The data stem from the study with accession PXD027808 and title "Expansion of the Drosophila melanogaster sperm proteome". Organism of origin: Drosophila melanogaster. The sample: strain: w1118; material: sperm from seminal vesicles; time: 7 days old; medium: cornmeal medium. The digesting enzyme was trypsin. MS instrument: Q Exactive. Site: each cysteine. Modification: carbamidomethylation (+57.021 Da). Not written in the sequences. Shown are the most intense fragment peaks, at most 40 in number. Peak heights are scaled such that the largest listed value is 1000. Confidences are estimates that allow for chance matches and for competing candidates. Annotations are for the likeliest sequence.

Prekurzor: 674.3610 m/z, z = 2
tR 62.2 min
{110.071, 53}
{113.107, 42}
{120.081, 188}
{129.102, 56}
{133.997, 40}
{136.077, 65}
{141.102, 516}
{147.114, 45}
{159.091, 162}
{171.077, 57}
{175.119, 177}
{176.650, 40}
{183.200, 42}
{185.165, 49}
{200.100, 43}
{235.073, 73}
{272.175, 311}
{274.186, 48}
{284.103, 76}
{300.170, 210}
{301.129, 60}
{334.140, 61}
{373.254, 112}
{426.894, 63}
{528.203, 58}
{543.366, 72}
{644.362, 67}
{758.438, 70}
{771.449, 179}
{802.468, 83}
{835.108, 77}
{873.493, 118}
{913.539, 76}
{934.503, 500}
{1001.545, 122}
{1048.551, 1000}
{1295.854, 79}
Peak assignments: {"136.077": "imm(Y)", "159.091": "imm(W)", "175.119": "y1", "272.175": "a2", "274.186": "y2", "300.170": "b2", "301.129": "internal WN", "373.254": "y3", "543.366": "y5", "771.449": "y7", "934.503": "y8", "1048.551": "y9"}
Suggested sequence: IWNYNNAVVVR - 0.99
PTMs: none
Share of listed intensity explained: 57%
Backbone bonds with an ion: 7 of 10
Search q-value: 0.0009
Protein match: WD repeat-containing protein on Y chromosome (WDY, B4F7L9)
Location: 535-545
Precursor neutral mass: 1346.707 Da